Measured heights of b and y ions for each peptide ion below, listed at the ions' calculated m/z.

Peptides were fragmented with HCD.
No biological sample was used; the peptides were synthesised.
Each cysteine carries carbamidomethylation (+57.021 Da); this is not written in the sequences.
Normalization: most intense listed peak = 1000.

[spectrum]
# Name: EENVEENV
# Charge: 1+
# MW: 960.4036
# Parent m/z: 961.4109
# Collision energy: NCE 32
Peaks
232.129 (I=177) [y2+]
259.092 (I=574) [b2+]
373.135 (I=1000) [b3+]
472.204 (I=456) [b4+]
601.246 (I=132) [b5+]
730.289 (I=44) [b6+]

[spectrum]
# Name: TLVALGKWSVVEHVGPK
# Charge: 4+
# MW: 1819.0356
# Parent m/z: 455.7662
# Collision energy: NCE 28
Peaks
147.113 (I=80) [y1+]
215.139 (I=880) [b2+]
244.166 (I=70) [y2+]
269.161 (I=60) [y5++]
301.187 (I=280) [y3+]
314.207 (I=110) [b3+]
333.682 (I=40) [y6++]
383.216 (I=210) [y7++]
385.245 (I=50) [b4+]
400.255 (I=160) [y4+]
422.572 (I=10) [y11+++]
432.751 (I=60) [y8++]
441.579 (I=70) [y12+++]
476.267 (I=70) [y9++]
479.273 (I=280) [y13+++]
502.952 (I=450) [y14+++]
535.975 (I=500) [y15+++]
537.314 (I=270) [y5+]
569.306 (I=140) [y10++]
573.670 (I=10) [y16+++]
633.354 (I=170) [y11++]
661.864 (I=670) [y12++]
666.357 (I=560) [y6+]
718.406 (I=970) [y13++]
753.925 (I=1000) [y14++]
765.425 (I=600) [y7+]
803.459 (I=60) [y15++]
864.494 (I=170) [y8+]
951.526 (I=330) [y9+]
1137.605 (I=280) [y10+]

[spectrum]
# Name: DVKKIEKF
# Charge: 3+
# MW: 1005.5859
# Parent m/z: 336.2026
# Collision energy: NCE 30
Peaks
166.086 (I=700) [y1+]
215.103 (I=70) [b2+]
268.658 (I=40) [y4++]
294.181 (I=460) [y2+]
332.705 (I=120) [y5++]
343.198 (I=30) [b3+]
357.213 (I=20) [b6++]
396.753 (I=1000) [y6++]
421.261 (I=70) [b7++]
423.224 (I=290) [y3+]
446.287 (I=160) [y7++]
471.293 (I=90) [b4+]
536.308 (I=240) [y4+]
664.403 (I=390) [y5+]
713.419 (I=30) [b6+]
792.498 (I=60) [y6+]

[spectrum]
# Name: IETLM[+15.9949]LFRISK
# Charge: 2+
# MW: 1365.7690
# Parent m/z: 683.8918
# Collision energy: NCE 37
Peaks
147.113 (I=440) [y1+]
234.145 (I=240) [y2+]
243.134 (I=1000) [b2+]
344.182 (I=400) [b3+]
347.229 (I=60) [y3+]
455.763 (I=60) [y7++]
503.330 (I=240) [y4+]
562.828 (I=80) [y9++]
650.398 (I=500) [y5+]
763.482 (I=610) [y6+]
910.518 (I=430) [y7+]
1023.602 (I=230) [y8+]
1124.650 (I=200) [y9+]
1253.692 (I=80) [y10+]

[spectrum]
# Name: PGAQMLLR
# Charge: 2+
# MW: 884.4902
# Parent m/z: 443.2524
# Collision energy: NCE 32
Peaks
155.081 (I=230) [b2+]
175.119 (I=140) [y1+]
226.119 (I=110) [b3+]
288.203 (I=40) [y2+]
354.177 (I=60) [b4+]
401.287 (I=80) [y3+]
485.218 (I=20) [b5+]
532.328 (I=200) [y4+]
598.302 (I=10) [b6+]
660.386 (I=190) [y5+]
731.423 (I=270) [y6+]
788.445 (I=1000) [y7+]

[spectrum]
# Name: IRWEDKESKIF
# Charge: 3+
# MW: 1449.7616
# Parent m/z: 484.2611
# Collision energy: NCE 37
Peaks
166.086 (I=1000) [y1+]
270.192 (I=350) [b2+]
279.170 (I=140) [y2+]
293.161 (I=10) [b4++]
350.674 (I=10) [b5++]
376.221 (I=30) [y6++]
407.265 (I=40) [y3+]
414.722 (I=20) [b6++]
433.735 (I=20) [y7++]
456.272 (I=120) [b3+]
479.243 (I=210) [b7++]
494.297 (I=70) [y4+]
498.256 (I=10) [y8++]
522.759 (I=140) [b8++]
585.314 (I=400) [b4+]
586.807 (I=410) [b9++]
623.340 (I=40) [y5+]
643.349 (I=70) [b10++]
700.341 (I=860) [b5+]
751.435 (I=10) [y6+]
828.436 (I=210) [b6+]
957.479 (I=160) [b7+]
1044.511 (I=90) [b8+]
1172.606 (I=30) [b9+]

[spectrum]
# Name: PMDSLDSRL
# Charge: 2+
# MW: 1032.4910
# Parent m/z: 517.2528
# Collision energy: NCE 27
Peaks
229.101 (I=210) [b2+]
344.127 (I=160) [b3+]
375.235 (I=340) [y3+]
431.159 (I=60) [b4+]
451.705 (I=40) [b8++]
468.726 (I=10) [y8++]
490.262 (I=120) [y4+]
603.346 (I=90) [y5+]
659.271 (I=110) [b6+]
690.378 (I=280) [y6+]
805.405 (I=1000) [y7+]
936.445 (I=600) [y8+]

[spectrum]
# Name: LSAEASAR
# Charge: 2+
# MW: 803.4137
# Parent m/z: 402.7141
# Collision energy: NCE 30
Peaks
175.119 (I=130) [y1+]
201.123 (I=200) [b2+]
246.156 (I=20) [y2+]
333.188 (I=100) [y3+]
404.225 (I=460) [y4+]
533.268 (I=360) [y5+]
604.305 (I=910) [y6+]
691.337 (I=1000) [y7+]

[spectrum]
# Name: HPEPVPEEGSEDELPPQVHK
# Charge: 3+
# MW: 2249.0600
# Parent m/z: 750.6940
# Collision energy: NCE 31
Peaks
147.113 (I=40) [y1+]
235.119 (I=150) [b2+]
284.172 (I=100) [y2+]
304.679 (I=20) [y5++]
353.206 (I=220) [y6++]
364.162 (I=60) [b3+]
383.240 (I=40) [y3+]
458.214 (I=30) [b8++]
461.214 (I=10) [b4+]
486.725 (I=30) [b9++]
511.299 (I=20) [y4+]
530.241 (I=10) [b10++]
560.283 (I=470) [b5+]
608.352 (I=180) [y5+]
705.404 (I=1000) [y6+]
786.378 (I=100) [b7+]
818.488 (I=90) [y7+]
845.900 (I=30) [y15++]
915.421 (I=80) [b8+]
947.531 (I=30) [y8+]
972.442 (I=60) [b9+]
1059.474 (I=50) [b10+]
1062.558 (I=70) [y9+]
1188.517 (I=40) [b11+]
1191.600 (I=20) [y10+]
1303.544 (I=40) [b12+]
1335.654 (I=20) [y12+]
1432.586 (I=120) [b13+]
1545.670 (I=50) [b14+]

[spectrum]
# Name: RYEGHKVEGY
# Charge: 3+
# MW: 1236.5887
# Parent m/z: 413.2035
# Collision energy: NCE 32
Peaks
182.081 (I=1000) [y1+]
239.103 (I=260) [y2+]
320.172 (I=190) [b2+]
322.151 (I=160) [b5++]
366.687 (I=60) [y6++]
386.198 (I=910) [b6++]
435.733 (I=470) [b7++]
449.214 (I=370) [b3+]
500.254 (I=140) [b8++]
506.236 (I=550) [b4+]
528.765 (I=290) [b9++]
595.309 (I=130) [y5+]
643.295 (I=850) [b5+]
771.390 (I=120) [b6+]

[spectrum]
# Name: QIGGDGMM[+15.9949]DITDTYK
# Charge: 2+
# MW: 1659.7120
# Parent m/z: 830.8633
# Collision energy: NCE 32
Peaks
147.113 (I=360) [y1+]
242.150 (I=380) [b2+]
299.171 (I=80) [b3+]
310.176 (I=460) [y2+]
411.224 (I=430) [y3+]
501.726 (I=70) [y8++]
526.251 (I=400) [y4+]
528.241 (I=50) [b6+]
627.298 (I=1000) [y5+]
710.292 (I=50) [y13++]
740.383 (I=420) [y6+]
766.834 (I=70) [y14++]
855.409 (I=580) [y7+]
1002.445 (I=490) [y8+]
1133.485 (I=150) [y9+]
1190.507 (I=390) [y10+]
1305.534 (I=60) [y11+]
1362.555 (I=100) [y12+]
1419.577 (I=770) [y13+]

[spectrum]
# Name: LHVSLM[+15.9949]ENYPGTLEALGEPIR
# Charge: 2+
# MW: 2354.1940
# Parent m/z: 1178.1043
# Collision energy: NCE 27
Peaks
175.119 (I=53) [y1+]
251.150 (I=368) [b2+]
350.219 (I=421) [b3+]
385.256 (I=211) [y3+]
437.251 (I=105) [b4+]
550.335 (I=105) [b5+]
571.320 (I=211) [y5+]
684.404 (I=53) [y6+]
697.370 (I=105) [b6+]
755.441 (I=158) [y7+]
826.413 (I=105) [b7+]
884.484 (I=105) [y8+]
940.456 (I=158) [b8+]
1053.033 (I=53) [y19++]
1103.519 (I=526) [b9+]
1121.562 (I=158) [y20++]
1155.637 (I=53) [y11+]
1252.690 (I=1000) [y12+]
1415.753 (I=211) [y13+]
1529.796 (I=158) [y14+]
1658.838 (I=105) [y15+]
1805.874 (I=105) [y16+]

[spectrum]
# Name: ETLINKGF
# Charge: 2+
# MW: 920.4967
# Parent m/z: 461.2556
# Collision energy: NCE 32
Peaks
166.086 (I=240) [y1+]
223.108 (I=60) [y2+]
231.098 (I=190) [b2+]
351.203 (I=550) [y3+]
465.246 (I=1000) [y4+]
578.330 (I=640) [y5+]
691.414 (I=220) [y6+]